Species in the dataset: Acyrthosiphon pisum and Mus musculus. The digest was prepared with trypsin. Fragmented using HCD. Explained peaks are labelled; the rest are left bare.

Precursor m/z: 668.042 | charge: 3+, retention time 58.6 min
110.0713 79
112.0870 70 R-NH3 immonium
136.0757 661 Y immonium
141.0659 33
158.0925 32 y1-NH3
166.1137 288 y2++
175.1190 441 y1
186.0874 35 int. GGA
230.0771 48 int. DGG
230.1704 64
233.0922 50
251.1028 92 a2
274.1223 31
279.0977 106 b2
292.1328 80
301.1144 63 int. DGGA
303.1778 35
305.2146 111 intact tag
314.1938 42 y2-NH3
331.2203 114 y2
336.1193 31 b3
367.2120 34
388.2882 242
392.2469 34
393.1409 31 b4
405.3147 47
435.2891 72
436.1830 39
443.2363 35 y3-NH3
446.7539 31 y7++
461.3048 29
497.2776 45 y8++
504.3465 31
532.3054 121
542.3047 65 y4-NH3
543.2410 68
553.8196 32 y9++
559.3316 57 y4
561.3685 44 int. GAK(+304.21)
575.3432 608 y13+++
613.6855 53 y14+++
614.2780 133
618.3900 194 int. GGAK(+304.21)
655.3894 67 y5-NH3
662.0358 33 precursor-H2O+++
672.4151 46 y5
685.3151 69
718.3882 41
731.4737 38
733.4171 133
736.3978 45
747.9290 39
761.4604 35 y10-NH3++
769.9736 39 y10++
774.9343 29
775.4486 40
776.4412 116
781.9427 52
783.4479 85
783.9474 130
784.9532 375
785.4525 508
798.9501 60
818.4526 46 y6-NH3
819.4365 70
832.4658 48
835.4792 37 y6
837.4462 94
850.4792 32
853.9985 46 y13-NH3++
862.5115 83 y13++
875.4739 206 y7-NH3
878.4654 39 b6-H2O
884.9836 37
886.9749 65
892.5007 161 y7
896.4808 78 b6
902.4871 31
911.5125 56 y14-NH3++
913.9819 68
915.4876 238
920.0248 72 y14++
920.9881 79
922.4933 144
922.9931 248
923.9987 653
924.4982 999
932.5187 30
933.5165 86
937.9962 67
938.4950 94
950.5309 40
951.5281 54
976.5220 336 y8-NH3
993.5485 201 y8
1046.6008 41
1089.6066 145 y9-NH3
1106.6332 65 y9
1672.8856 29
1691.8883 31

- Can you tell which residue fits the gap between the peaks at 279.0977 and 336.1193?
  Delta = 57.0216; match: glycine (G) (residue mass 57.0215).

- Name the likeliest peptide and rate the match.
  #1 YDGGAK(+304.21)ITGYIVERR, 99%